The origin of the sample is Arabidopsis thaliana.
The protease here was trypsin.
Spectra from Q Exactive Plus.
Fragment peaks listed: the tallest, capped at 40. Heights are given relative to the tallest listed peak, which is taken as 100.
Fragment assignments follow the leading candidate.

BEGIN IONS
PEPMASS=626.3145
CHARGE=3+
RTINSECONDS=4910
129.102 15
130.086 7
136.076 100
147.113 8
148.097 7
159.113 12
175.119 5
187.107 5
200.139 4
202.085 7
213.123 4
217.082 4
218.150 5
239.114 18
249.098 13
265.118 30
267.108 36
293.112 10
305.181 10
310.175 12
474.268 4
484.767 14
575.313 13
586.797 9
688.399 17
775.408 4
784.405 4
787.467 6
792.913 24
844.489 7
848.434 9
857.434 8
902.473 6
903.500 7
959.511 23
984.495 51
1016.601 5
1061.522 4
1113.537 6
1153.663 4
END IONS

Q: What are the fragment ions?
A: imm(Y) = 136.076 | a2 = 265.118 | y14^2+ = 792.913 | internal TH = 239.114 | y1-18 = 129.102 | b2 = 293.112 | y3 = 305.181 | y15-18^2+ = 848.434 | y1 = 147.113 | y15^2+ = 857.434 | y1-17 = 130.086 | y2 = 218.150 | y9 = 1016.601 | internal ES = 217.082 | y14-17^2+ = 784.405 | y10 = 1153.663 | y2-18 = 200.139

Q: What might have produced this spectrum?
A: YESENTHLKDELLSAK
Match confidence: 0.99

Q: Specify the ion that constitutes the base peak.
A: The peak at m/z 136.076 is the ion imm(Y), which here means the immonium ion of tyrosine.

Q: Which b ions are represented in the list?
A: b2.